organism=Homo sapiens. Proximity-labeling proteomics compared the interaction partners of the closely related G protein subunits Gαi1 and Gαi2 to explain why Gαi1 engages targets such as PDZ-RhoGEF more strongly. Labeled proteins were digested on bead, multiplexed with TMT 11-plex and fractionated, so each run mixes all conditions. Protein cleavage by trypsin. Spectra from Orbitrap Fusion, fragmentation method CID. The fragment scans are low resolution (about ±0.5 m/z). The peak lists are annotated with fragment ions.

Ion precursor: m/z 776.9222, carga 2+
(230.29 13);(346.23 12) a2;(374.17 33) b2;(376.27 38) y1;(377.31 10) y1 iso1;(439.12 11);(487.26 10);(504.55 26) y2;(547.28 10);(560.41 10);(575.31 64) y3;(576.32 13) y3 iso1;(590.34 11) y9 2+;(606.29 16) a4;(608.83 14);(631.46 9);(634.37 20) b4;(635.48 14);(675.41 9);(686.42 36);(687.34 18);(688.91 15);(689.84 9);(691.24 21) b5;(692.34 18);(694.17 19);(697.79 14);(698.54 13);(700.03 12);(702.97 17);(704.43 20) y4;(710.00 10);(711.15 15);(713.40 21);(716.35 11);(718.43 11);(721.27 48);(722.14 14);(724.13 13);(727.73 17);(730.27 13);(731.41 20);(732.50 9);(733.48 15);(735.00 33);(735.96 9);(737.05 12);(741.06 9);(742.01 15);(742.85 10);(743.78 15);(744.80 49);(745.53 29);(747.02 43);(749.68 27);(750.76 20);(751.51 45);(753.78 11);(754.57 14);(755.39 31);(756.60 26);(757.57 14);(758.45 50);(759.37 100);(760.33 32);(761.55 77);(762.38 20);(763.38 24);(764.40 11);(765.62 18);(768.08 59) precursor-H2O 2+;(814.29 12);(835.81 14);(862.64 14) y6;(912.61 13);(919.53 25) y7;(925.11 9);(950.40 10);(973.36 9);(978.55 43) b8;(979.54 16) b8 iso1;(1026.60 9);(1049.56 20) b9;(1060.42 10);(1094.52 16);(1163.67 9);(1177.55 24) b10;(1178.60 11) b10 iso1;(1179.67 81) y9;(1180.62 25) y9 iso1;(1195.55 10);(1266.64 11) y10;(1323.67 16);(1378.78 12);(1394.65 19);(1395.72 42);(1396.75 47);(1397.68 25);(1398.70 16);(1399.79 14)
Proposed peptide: (tmt)-GSPYGSAEAQK(tmt)
Certainty: almost certain
Other contenders: none found
Mods: a TMT 6/10/11-plex tag on the N-terminus and a TMT 6/10/11-plex tag on K11
Monoisotopic mass: 1551.8299 Da
Precursor mass error: -0.0 ppm
Bond coverage: 8 of 10
From protein: Discoidin, CUB and LCCL domain-containing protein 1 (DCBLD1, Q8N8Z6)
Location: 487-497
Order not shown by the fragments: P3-Y4, S6-A7